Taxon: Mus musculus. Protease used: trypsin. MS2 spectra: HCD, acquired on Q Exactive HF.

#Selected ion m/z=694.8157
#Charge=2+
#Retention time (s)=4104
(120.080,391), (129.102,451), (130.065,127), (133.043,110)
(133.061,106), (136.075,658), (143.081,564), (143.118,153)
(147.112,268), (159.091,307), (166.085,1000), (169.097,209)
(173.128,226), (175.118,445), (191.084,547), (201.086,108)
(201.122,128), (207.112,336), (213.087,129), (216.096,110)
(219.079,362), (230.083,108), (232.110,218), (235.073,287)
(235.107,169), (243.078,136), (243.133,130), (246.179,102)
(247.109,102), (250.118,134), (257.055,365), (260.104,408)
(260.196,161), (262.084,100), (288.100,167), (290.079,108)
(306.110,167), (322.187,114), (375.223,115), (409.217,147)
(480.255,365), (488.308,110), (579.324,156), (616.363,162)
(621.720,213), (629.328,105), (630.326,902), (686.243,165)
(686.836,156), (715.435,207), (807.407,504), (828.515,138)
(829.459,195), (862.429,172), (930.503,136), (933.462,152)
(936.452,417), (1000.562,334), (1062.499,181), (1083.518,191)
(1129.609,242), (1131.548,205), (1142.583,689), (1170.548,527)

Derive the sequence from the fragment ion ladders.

The precursor's neutral mass is 1387.617 Da, given m/z 694.8157 and charge 2+.

y ions in order from the C-terminus, measured from water plus a proton (19.018):
y1 175.118: +156.100 = R
y2 322.187: +147.069 = F
y3 409.217: +87.030 = S
y4 480.255: +71.038 = A
y5 579.324: +99.069 = V
y7 807.407: +228.083 = maybe M + P, or N + N; order not shown
y8 936.452: +129.045 = E
y9 1083.518: +147.066 = F
y10 1170.548: +87.030 = S
Step from the final y ion to the whole peptide (MH+): 218.08 = maybe A + M(+15.99), or M + S; order not shown

For the b series, read from the N-terminus and start from a proton (1.007):
b2 219.079: +218.072 = maybe A + M(+15.99), or M + S; order not shown
b3 306.110: +87.031 = S

Result: <gap 218.072>SFE<gap 228.083>VASFR, incomplete where a mass is shown.

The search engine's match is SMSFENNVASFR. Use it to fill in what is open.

218.072: SM, 218.073 by calculation
228.083: NN, 228.086 by calculation
Total: 1387.619 Da calculated, 1387.617 Da from the precursor.

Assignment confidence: 99%
What each peak is:
ion	m/z
imm F	120.080
y1	175.118
a2	191.084
b2	219.079
b3-H2O	288.100
b3	306.110
y2	322.187
y3	409.217
y4	480.255
y5	579.324
y7	807.407
y8	936.452
y9	1083.518
y10	1170.548